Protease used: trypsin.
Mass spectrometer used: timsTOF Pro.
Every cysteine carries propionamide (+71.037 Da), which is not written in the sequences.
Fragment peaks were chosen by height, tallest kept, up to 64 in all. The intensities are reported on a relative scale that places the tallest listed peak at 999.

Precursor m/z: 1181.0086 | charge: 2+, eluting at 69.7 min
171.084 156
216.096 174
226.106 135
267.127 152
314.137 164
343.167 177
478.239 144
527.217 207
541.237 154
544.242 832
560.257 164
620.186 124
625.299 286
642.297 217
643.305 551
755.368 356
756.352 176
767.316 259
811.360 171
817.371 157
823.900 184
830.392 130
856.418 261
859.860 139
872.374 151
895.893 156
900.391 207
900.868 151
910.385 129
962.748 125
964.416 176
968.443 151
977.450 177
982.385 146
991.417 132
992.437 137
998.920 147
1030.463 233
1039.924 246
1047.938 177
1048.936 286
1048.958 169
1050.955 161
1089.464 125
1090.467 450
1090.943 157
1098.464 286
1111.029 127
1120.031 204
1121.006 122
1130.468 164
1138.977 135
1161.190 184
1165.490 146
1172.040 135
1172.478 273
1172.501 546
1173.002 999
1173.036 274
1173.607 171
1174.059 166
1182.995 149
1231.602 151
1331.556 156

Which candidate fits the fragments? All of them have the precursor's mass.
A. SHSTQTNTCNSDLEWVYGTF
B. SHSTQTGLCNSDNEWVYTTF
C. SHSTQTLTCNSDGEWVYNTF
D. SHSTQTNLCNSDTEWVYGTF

Final answer: C, SHSTQTLTCNSDGEWVYNTF. How many b and y ions does each candidate match? 4 for A, 4 for B, 11 for C and 4 for D.

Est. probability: 99%
Assignments: 527.217 = y4-17; 541.237 = b5; 544.242 = y4; 625.299 = y5-18; 643.305 = y5; 755.368 = b7; 856.418 = b8; 859.860 = b15^2+; 900.391 = b16-18^2+; 900.868 = b16-17^2+; 1030.463 = b9; 1047.938 = b18^2+; 1089.464 = b19-18^2+; 1098.464 = b19^2+; 1130.468 = y9; 1172.501 = precursor-17^2+; 1173.002 = precursor-17^2+ isotope; 1331.556 = y11